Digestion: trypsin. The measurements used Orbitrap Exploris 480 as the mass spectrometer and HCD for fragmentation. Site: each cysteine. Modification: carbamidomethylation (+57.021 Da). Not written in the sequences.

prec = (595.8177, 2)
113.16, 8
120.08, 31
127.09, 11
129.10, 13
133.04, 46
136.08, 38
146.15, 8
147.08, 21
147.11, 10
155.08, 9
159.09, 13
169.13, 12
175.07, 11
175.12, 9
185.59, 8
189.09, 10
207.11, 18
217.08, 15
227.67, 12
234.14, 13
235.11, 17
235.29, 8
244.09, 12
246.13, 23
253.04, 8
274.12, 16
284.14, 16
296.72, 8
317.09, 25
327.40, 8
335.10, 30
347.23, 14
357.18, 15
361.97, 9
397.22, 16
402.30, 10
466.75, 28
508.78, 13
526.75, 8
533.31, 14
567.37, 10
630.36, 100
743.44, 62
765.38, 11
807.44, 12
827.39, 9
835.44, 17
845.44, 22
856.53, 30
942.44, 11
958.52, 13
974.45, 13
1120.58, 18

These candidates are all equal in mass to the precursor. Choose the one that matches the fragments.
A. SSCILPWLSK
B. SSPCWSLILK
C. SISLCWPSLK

Candidate A. Compare the matched b and y ions: 10 for A, 3 for B and 3 for C.

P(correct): 99%
Marked peaks: 630.36: y5+ | 743.44: y6+ | 133.04: Imm-C(cam) | 335.10: b3+ | 856.53: y7+ | 317.09: b3-H2O+ | 147.08: a2+ | 397.22: int LPW | 533.31: y4+ | 347.23: y3+ | 234.14: y2+ | 508.78: y8++ | 159.09: Imm-W | 129.10: y1-H2O+ | 175.07: b2+ | 147.11: y1+